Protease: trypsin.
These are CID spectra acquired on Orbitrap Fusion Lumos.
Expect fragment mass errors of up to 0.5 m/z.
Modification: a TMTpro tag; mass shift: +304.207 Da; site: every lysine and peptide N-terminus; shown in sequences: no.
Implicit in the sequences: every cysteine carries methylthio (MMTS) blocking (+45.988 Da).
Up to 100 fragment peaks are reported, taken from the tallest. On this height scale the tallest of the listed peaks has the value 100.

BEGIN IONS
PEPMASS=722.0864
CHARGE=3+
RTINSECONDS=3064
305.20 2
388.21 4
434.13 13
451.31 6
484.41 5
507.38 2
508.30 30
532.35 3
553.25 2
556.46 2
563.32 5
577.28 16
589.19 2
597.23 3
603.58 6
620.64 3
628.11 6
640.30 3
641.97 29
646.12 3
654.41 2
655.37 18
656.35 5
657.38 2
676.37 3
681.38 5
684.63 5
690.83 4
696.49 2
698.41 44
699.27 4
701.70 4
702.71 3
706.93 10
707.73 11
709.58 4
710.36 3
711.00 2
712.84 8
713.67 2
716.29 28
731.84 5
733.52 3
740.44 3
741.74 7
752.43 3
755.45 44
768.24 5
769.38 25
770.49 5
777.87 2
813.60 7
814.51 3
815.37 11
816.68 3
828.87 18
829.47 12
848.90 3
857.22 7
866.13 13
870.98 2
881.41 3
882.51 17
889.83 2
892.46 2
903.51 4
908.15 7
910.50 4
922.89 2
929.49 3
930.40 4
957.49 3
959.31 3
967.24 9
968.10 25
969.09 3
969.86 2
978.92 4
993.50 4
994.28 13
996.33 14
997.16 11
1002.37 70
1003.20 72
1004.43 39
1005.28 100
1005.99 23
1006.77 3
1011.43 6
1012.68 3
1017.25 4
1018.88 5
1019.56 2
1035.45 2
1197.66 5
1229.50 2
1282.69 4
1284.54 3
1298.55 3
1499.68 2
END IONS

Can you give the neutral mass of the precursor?
2163.237 Da, obtained as 3 × (m/z − 1.00728).

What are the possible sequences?
EKTGEEINFGK
Est. probability: 99%

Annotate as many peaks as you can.
451.31 y1, 508.30 y2, 655.37 y3, 769.38 y4, 882.51 y5, 1197.66 y8, 866.13 y10^2, 434.13 b1, 577.28 b5^2, 1282.69 b6, 641.97 b6^2, 698.41 b7^2, 755.45 b8^2, 828.87 b9^2, 752.43 y4-NH3, 716.29 p-H2O^3, 656.35 y3+i, 770.49 y4+i

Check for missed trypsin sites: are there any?
The number of missed sites is 1: after K2.